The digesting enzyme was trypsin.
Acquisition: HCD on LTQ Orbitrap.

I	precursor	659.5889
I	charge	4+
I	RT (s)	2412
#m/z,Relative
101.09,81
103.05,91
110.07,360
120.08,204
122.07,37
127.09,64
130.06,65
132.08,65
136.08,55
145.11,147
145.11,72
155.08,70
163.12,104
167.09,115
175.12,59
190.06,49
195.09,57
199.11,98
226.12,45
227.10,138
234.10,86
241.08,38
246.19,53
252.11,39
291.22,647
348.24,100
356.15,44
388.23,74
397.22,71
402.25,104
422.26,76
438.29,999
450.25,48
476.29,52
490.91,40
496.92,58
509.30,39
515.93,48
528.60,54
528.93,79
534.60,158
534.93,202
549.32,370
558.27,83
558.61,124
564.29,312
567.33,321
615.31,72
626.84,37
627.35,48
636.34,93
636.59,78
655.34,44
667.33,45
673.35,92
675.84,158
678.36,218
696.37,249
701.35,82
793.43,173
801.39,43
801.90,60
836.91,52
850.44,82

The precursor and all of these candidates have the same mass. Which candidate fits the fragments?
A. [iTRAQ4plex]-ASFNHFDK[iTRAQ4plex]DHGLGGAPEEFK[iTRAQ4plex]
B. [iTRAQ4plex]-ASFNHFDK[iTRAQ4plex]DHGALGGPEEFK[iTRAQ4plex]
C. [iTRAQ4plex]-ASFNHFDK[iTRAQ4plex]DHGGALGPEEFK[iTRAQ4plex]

Candidate C, [iTRAQ4plex]-ASFNHFDK[iTRAQ4plex]DHGGALGPEEFK[iTRAQ4plex]. Per candidate, the matched b and y ions number 10 for A, 11 for B and 15 for C.

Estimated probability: 99%
Fragment annotation:
- imm. H, 110.07
- imm. F, 120.08
- internal GP-28, 127.09
- internal GP, 155.08
- internal HG-28, 167.09
- internal HG, 195.09
- internal PE-28, 199.11
- internal PE, 227.10
- internal NH, 252.11
- y1, 291.22
- internal PEE, 356.15
- internal DK[iTRAQ4plex], 388.23
- y5^2, 397.22
- a3, 422.26
- y2, 438.29
- b3, 450.25
- b12^3, 534.60
- b12^3 isotope, 534.93
- y3-18, 549.32
- b13^3, 558.27
- b13^3 isotope, 558.61
- b4, 564.29
- y3, 567.33
- b9-17^2, 667.33
- a5, 673.35
- b9^2, 675.84
- y4-18, 678.36
- y4, 696.37
- b5, 701.35
- y5, 793.43
- b12^2, 801.39
- b12^2 isotope, 801.90
- b13^2, 836.91
- y6, 850.44